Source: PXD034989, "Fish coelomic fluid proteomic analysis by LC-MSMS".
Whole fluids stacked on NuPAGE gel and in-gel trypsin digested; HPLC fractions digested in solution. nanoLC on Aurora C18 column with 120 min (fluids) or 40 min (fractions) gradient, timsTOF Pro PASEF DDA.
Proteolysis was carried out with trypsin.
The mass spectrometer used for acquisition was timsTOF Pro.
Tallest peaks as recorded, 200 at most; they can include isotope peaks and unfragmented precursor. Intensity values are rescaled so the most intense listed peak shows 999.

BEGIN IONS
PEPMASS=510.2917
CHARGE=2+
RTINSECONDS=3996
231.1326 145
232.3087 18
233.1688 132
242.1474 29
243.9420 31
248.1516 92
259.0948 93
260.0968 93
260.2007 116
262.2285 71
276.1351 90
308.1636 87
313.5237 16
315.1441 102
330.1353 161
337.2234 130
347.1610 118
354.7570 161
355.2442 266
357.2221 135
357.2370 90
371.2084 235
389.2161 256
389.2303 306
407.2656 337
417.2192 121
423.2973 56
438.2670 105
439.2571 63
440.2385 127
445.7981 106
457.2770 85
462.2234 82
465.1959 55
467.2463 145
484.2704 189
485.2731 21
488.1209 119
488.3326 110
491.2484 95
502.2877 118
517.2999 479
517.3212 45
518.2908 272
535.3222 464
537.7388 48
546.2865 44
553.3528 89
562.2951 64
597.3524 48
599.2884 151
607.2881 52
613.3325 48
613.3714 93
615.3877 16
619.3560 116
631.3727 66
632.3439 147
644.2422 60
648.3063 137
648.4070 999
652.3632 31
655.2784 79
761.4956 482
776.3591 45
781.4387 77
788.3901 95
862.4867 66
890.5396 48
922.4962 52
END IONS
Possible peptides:
1) EEILQFIK: confident, 99%
Mods: none
Chemical formula: C48H78N10O14
Calculated monoisotopic mass: 1018.5699 Da
Error: -1.0 ppm
Bond coverage: 6 of 7
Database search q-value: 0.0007
Precursor neutral mass: 1018.569 Da
What each peak is: b2 at 259.0948, y2 at 260.2007, y3 at 407.2656, b4-H2O at 467.2463, y4-NH3 at 518.2908, y4 at 535.3222, b5 at 613.3325, y5-NH3 at 631.3727, y5 at 648.4070, y6 at 761.4956, y7 at 890.5396